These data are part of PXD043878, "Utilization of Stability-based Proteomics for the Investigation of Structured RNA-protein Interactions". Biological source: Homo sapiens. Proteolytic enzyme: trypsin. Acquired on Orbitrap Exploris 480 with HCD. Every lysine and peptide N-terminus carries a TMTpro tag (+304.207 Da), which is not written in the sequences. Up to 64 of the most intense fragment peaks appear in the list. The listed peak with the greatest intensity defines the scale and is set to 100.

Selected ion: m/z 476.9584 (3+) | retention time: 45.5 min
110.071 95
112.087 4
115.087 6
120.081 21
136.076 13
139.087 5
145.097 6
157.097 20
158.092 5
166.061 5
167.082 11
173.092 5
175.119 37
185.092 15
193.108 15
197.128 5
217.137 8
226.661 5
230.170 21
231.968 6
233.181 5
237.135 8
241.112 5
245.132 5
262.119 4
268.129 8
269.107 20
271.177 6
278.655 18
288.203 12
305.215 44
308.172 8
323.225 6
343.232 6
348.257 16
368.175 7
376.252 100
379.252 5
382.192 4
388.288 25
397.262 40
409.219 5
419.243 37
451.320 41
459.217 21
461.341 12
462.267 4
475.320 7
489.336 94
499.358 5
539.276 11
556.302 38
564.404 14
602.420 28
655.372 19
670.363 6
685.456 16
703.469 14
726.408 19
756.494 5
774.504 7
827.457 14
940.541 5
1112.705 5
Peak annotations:
- H immonium, 110.071
- R-NH3 immonium, 112.087
- internal TA-CO, 145.097
- y1-NH3, 158.092
- internal TA, 173.092
- y1, 175.119
- internal MI-CO, 217.137
- internal VH, 237.135
- internal HM-CO, 241.112
- internal MI, 245.132
- internal HM, 269.107
- y2-NH3, 271.177
- y4++, 278.655
- y2, 288.203
- tag ion, 305.215
- internal AVH, 308.172
- a1, 348.257
- internal VHM, 368.175
- b1, 376.252
- internal HMI, 382.192
- internal TAVH, 409.219
- y3, 419.243
- a2, 461.341
- b2, 489.336
- y4-NH3, 539.276
- y4, 556.302
- b3, 602.420
- y5, 655.372
- b4-H2O, 685.456
- b4, 703.469
- y6, 726.408
- b5-H2O, 756.494
- b5, 774.504
- y7, 827.457
- y8, 940.541
Suggested sequence: AILTAVHMIR
Conf.: very strong
Modified residues: only the fixed ones | Monoisotopic mass: 1427.8607 Da | Explained intensity: 68% | Backbone bonds with an ion: 9 of 9 | Protein: AP-1 complex subunit gamma-like 2 (AP1G2, O75843) | Residues: 158-167 | Species: Homo sapiens | Precursor neutral mass: 1427.853 Da | Residues whose order the peaks leave open: none